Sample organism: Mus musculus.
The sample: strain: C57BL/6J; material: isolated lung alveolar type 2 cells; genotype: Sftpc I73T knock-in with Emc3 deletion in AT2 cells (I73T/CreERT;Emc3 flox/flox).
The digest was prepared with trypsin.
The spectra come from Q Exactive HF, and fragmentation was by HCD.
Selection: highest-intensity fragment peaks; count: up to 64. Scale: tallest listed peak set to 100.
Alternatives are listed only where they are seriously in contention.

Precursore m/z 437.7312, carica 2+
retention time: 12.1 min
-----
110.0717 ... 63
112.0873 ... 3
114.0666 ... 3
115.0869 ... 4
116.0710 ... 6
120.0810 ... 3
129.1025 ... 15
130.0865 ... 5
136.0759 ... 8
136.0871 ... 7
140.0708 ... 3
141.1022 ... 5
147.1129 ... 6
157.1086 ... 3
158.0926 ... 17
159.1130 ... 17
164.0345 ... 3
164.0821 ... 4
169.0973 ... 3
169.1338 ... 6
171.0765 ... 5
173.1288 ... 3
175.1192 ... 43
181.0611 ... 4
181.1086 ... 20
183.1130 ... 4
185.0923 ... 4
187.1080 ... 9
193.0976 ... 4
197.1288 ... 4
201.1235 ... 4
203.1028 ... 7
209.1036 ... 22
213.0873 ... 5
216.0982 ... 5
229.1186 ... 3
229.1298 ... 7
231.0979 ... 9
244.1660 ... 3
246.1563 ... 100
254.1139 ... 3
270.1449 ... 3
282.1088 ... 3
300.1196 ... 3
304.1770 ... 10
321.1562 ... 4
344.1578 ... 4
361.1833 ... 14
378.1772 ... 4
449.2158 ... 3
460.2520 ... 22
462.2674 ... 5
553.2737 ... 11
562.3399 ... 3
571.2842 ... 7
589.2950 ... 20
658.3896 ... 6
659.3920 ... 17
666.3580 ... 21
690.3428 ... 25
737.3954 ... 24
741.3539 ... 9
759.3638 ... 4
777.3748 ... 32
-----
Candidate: HALSAGYR, confident, 99%
Calculated mass: 873.4457 Da
Precursor error: +2.5 ppm
Fragment assignments: 110.0717 = imm(H) | 112.0873 = imm(R-NH3) | 136.0759 = imm(Y) | 157.1086 = y1-H2O | 158.0926 = y1-NH3 | 175.1192 = y1 | 181.1086 = a2 | 209.1036 = b2 | 216.0982 = int(SAG) | 304.1770 = b3-H2O | 321.1562 = y2-NH3 | 378.1772 = y3-NH3 | 449.2158 = y4-NH3 | 553.2737 = y5 | 666.3580 = y6 | 737.3954 = y7
Another precursor seems to contribute: VSTEVDAR, charge 2, m/z 438.73; its peaks: 187.1080 = b2 | 246.1563 = y2 | 361.1833 = y3 | 460.2520 = y4 | 589.2950 = y5 | 690.3428 = y6 | 777.3748 = y7